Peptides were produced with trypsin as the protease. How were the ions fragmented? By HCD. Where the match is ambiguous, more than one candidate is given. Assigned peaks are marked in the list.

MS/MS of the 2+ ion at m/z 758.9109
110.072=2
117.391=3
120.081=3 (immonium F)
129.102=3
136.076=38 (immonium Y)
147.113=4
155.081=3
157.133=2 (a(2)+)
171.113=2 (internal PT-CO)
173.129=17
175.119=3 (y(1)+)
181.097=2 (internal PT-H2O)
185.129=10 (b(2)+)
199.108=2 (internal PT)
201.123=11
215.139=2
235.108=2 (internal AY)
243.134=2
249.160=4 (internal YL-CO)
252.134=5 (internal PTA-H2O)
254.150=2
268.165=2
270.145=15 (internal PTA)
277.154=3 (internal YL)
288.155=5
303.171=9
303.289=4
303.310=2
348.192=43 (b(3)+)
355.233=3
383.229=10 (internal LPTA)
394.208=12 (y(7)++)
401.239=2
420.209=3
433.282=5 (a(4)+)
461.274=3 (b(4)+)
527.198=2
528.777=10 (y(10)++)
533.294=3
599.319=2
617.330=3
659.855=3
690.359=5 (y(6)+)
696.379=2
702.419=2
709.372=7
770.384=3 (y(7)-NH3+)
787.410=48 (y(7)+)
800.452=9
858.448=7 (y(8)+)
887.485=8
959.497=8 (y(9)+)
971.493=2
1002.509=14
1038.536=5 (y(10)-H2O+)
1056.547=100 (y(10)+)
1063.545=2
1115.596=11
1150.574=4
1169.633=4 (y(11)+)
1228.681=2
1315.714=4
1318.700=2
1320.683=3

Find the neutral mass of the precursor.
1515.807 Da, i.e. (m/z − 1.00728) × 2.

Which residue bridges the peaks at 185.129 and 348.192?
Gap: 163.063 | Match: tyrosine (Y) | Residue mass: 163.063

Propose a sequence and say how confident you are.
LAYLPTAPPPFSSR (99%)
Probable second peptide in the scan: SISIIDSPGILSGEK, 2+, precursor 758.42. Ions: y(1)+ 147.11, b(2)+ 201.12, b(3)+ 288.16, b(4)+ 401.24, y(4)+ 420.21, y(5)+ 533.29, y(8)+ 800.45, y(9)+ 887.49, y(10)+ 1002.51, y(11)+ 1115.60, y(12)+ 1228.68, y(13)+ 1315.71